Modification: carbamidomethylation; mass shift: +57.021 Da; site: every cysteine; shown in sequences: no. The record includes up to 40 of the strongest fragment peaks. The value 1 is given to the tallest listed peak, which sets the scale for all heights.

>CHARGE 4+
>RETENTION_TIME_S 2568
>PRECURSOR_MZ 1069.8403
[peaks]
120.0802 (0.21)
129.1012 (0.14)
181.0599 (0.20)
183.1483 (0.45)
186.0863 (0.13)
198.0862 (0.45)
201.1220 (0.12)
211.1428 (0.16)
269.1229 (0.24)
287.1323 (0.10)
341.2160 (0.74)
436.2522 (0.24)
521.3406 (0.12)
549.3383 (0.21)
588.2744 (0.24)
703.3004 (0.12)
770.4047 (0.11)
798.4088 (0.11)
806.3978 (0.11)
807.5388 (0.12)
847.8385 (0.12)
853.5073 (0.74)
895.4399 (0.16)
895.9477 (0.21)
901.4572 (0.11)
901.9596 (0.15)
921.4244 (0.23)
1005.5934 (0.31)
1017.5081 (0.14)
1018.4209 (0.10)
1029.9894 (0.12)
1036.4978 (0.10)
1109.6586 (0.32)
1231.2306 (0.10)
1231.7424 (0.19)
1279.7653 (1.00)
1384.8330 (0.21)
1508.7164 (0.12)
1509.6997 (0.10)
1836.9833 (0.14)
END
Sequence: LSSSFGNLDPFGTGQPLPPLQIPQQTAQHSIVLPLKKPPK [0.60]
Observed mass: 4275.332 Da
Assigned peaks: 341.2160 y_3; 807.5388 y_7; 1005.5934 y_18(2+); 1231.2306 y_22(2+); 1279.7653 y_23(2+); 853.5073 y_23(3+); 1384.8330 y_25(2+); 201.1220 b_2; 806.3978 b_8; 921.4244 b_9; 1508.7164 b_15; 129.1012 y_1-18; 183.1483 int(PL-28); 186.0863 int(GQ); 211.1428 int(PL); 269.1229 int(TGQ-18); 287.1323 int(TGQ); 436.2522 int(QPLP); 549.3383 int(PPLQI); 588.2744 int(PFGTGQ); 120.0802 immonium F; 1231.7424 y_22(2+) isotope

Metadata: organism=Homo sapiens. Conditions of this sample: material: primary proximal tubular epithelial cells; method: SILAC spike-in (heavy reference), Q Exactive. The method of fragmentation was HCD.